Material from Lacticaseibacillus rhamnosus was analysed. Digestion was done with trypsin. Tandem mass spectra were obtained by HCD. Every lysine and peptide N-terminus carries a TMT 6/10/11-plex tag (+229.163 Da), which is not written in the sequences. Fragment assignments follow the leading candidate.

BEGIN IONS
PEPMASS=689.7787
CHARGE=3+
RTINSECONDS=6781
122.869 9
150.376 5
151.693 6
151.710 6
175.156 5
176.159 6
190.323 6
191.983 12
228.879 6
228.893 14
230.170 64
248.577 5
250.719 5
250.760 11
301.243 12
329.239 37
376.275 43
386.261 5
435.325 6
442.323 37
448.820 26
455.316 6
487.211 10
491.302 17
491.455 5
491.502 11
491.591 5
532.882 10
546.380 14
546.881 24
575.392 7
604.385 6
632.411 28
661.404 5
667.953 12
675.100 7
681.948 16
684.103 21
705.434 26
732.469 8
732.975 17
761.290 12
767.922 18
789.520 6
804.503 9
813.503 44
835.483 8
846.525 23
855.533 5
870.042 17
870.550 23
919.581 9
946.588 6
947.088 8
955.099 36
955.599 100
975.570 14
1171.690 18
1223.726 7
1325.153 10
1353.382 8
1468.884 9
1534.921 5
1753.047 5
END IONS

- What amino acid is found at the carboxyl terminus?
  Lysine (K)

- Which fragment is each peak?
  376.275 [y1 +K] | 491.302 [y2 +D] | 604.385 [y3 +I] | 705.434 [y4 +T] | 804.503 [y5 +V] | 975.570 [y7 +GN] | 1171.690 [y9 +PV] | 813.503 [y11 2+ +PK] | 870.042 [y12 2+ +L] | 329.239 [b1 +V] | 442.323 [b2 +L] | 448.820 [b4 2+ +PK] | 546.881 [b6 2+ +PV] | 575.392 [b7 2+ +G] | 632.411 [b8 2+ +N] | 681.948 [b9 2+ +V] | 732.469 [b10 2+ +T] | 846.525 [b12 2+ +ID] | 301.243 [a1] | 684.103 [p-NH3 3+] | 455.316 [int(PK)] | 230.170 [whole tag] | 870.550 [y12 2+ iso1]

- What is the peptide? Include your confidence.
  VLPKPVGNVTIDK
Est. probability: 0.99
Lower-ranked matches: n/a

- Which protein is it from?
  6-phosphogluconate dehydrogenase, decarboxylating (CYJ91_00845, A0AAP8J1E1), residues 304 to 316; number of other genes with the same peptide: 1.

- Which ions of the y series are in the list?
  y1, y2, y3, y4, y5, y7, y9, y11 and y12.

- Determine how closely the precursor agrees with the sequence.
  Error in ppm: +3.4 (calculated m/z 689.7763).